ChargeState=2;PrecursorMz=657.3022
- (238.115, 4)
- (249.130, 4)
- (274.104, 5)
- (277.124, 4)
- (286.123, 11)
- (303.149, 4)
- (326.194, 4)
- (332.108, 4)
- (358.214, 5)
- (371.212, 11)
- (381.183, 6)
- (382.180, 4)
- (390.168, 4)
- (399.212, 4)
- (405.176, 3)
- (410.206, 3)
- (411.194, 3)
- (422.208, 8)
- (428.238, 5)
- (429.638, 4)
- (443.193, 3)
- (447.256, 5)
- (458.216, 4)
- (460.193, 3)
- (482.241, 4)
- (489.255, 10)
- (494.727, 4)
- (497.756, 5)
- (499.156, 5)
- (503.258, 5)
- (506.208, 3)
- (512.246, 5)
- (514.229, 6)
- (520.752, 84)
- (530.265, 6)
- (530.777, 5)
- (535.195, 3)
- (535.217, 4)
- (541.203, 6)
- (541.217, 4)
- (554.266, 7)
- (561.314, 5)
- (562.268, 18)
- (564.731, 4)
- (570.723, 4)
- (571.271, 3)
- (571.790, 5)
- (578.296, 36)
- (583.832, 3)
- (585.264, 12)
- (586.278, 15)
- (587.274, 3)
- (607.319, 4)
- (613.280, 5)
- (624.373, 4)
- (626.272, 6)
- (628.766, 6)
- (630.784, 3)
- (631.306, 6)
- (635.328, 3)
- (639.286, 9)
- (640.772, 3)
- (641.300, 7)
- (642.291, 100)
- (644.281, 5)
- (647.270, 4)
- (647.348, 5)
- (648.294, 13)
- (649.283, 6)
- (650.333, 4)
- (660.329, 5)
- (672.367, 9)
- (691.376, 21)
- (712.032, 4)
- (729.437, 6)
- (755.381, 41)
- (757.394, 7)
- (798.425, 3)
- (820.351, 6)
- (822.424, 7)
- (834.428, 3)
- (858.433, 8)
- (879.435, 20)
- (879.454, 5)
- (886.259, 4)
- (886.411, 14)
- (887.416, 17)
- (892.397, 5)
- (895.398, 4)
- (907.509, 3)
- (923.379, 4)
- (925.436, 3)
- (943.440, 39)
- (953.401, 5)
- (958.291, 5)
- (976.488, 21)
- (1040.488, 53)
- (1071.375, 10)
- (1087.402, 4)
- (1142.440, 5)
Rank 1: DGTPGMIGYGM[+15.9949]AK
Reliability: secure
Molecular formula: C55H88N14O19S2; Monoisotopic mass: 1312.5792 Da; Error: +8.1 ppm; Backbone bonds with an ion: 8 of 12; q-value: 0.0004; Source protein: Dihydropteridine reductase (QDPR, P09417); Residues: 142-154; Neutral mass: 1312.590 Da; Order not shown by the fragments: D1-G2, G10-K13
Assigned peaks: y(4) (422.208); y(5) (585.264); y(6) (642.291); y(7) (755.381); y(8) (886.411); y(9) (943.440); y(10) (1040.488); y(10)^2+ (520.752); y(11)^2+ (571.271); b(3) (274.104); b(9) (892.397); y(4)-NH3 (405.176); y(6)-CH4SO (578.296); y(7)-CH4SO (691.376); y(8)-CH4SO (822.424); y(9)-CH4SO (879.435); y(10)-CH4SO (976.488); y(10)-NH3^2+ (512.246); y(11)-H2O^2+ (562.268); b(6)-H2O (541.203); precursor-H2O^2+ (648.294); internal PGM (286.123)

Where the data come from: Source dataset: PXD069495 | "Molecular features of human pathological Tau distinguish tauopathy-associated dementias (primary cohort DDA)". This sample is of Homo sapiens origin. Experimental condition: material: cerebral cortex; clinical group: Alzheimer disease; extract: sarkosyl-insoluble fraction. Proteins were digested with trypsin. Instrument for these spectra: timsTOF Pro.